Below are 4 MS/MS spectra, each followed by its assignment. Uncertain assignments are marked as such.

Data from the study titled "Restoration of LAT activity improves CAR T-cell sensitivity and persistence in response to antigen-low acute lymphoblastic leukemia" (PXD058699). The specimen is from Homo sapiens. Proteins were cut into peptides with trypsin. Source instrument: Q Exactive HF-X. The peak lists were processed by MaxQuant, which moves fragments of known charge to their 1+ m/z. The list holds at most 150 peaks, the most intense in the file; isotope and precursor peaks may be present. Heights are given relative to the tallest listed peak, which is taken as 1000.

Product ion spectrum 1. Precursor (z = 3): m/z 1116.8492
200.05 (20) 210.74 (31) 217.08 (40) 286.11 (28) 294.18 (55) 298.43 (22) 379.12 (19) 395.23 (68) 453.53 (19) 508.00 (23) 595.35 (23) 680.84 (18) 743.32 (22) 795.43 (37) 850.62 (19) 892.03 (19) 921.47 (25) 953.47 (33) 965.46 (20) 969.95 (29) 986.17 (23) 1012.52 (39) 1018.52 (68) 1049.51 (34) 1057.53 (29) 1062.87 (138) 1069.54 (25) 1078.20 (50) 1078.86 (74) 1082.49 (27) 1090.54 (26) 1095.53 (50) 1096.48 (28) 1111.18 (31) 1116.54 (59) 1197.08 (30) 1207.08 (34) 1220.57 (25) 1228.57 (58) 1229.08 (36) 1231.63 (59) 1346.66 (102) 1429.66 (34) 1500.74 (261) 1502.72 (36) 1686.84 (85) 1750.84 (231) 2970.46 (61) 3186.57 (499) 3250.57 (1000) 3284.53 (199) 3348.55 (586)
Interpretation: TDSLFVLPSRDDAT[Phospho]PVRDEPM[Oxidation]DAESITFK
Confidence: 85%
Could also be: something else [15%]
Precursor error: -0.3 ppm
Share of listed intensity explained: 37%
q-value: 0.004
Assignments:
- b2, 217.08
- b3-H2O, 286.11
- y2, 294.18
- y3, 395.23
- y5, 595.35
- y7, 795.43
- parent-CH4SO^3+, 1095.53
- parent-NH3^3+, 1111.18
- b22-H3PO4^2+, 1228.57
- b11, 1231.63
- b12, 1346.66
- b14-H3PO4, 1500.74
- y15-CH4SO, 1686.84
- y15, 1750.84
- parent, 3348.55

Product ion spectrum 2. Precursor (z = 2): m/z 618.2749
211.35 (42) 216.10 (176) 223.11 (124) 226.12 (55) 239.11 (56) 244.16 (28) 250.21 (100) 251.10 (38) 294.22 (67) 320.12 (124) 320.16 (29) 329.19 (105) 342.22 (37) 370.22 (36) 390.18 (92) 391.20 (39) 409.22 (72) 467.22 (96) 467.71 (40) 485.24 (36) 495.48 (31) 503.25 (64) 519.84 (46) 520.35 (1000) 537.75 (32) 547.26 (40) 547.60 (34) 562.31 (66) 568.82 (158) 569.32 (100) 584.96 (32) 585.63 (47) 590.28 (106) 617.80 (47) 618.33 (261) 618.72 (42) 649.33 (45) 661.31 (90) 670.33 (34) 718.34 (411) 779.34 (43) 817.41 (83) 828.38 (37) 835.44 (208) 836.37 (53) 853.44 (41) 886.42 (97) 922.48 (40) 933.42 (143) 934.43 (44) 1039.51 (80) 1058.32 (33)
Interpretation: NTSPGPVSS[Phospho]PGR
Confidence: 70%
Could also be: NTSPGPVS[Phospho]SPGR [15%]
Assignments (best match):
- b2, 216.10
- y3, 329.19
- y7^2+, 390.18
- y9^2+, 467.22
- y7, 779.34
- y9-H3PO4, 835.44
- y8, 836.37
- y10-H3PO4, 922.48
- y9, 933.42

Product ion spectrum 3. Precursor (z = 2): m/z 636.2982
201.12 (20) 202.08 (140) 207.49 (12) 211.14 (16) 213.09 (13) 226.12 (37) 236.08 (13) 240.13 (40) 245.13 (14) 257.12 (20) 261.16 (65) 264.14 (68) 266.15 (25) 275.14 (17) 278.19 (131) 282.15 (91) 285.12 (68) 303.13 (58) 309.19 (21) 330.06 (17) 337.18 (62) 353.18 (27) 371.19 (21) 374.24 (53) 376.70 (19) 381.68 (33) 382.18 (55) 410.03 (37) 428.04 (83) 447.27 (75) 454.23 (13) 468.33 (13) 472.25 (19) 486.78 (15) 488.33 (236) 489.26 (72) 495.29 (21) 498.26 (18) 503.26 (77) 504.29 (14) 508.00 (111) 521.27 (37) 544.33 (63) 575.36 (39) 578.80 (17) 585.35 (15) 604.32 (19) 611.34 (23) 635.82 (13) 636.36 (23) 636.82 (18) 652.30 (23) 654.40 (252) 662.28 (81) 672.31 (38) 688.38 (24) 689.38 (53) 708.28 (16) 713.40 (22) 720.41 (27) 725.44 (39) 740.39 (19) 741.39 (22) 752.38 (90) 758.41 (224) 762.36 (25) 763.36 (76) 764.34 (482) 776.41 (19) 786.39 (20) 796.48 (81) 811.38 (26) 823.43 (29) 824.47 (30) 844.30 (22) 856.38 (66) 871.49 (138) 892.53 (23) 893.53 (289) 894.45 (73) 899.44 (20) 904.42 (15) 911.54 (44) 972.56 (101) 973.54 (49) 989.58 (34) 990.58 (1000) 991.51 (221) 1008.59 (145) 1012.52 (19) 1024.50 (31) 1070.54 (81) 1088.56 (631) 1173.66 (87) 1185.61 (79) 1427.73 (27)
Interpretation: SNTIS[Phospho]TVDLNK
Confidence: 90%
Could also be: none
Precursor error: +1.0 ppm
Share of listed intensity explained: 13%
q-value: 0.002
Assignments:
- b2, 202.08
- y2, 261.16
- a3, 275.14
- b3-H2O, 285.12
- b3, 303.13
- y3, 374.24
- y4, 489.26
- y6, 689.38
- y7-H3PO4, 758.41
- y7, 856.38
- y8-H3PO4, 871.49

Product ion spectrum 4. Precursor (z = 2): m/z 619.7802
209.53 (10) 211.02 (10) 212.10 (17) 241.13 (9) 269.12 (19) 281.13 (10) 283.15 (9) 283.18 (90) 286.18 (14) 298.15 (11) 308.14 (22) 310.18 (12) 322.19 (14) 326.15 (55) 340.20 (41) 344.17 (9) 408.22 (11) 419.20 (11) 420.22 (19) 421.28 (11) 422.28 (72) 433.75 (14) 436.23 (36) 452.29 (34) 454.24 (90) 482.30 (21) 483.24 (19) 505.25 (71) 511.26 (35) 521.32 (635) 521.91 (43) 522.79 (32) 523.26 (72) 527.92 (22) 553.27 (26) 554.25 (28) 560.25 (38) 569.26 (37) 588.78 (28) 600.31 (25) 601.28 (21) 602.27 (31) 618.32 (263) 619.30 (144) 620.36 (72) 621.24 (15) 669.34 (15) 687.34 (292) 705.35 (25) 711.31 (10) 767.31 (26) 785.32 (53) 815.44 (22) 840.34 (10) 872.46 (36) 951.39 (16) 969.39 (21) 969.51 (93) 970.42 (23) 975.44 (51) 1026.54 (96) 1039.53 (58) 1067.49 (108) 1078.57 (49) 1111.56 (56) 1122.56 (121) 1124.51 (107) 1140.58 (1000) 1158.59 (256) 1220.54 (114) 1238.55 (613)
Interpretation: GGGPGKS[Phospho]PTRGST
Confidence: 95%
Could also be: none
Precursor error: +0.5 ppm
Share of listed intensity explained: 39%
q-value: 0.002
Assignments:
- internal GGP, 212.10
- a4, 241.13
- b4, 269.12
- internal PGK, 283.18
- a5, 298.15
- b5-H2O, 308.14
- b5, 326.15
- internal GPGK, 340.20
- y7-H3PO4^2+, 344.17
- y8-H3PO4^2+, 408.22
- y4, 420.22
- b6-H2O, 436.23
- b6, 454.24
- b12-H3PO4^2+, 511.26
- b7-H3PO4, 523.26
- y11-NH3^2+, 554.25
- b12^2+, 560.25
- y6-H2O, 600.31
- y6-NH3, 601.28
- y7-H3PO4, 687.34
- y7-H2O, 767.31
- y7, 785.32
- y8-H3PO4, 815.44
- y9-H3PO4, 872.46
- y10-H3PO4, 969.51
- y9, 970.42
- b10, 975.44
- y11-H3PO4, 1026.54
- y10, 1067.49
- y11, 1124.51
- parent, 1238.55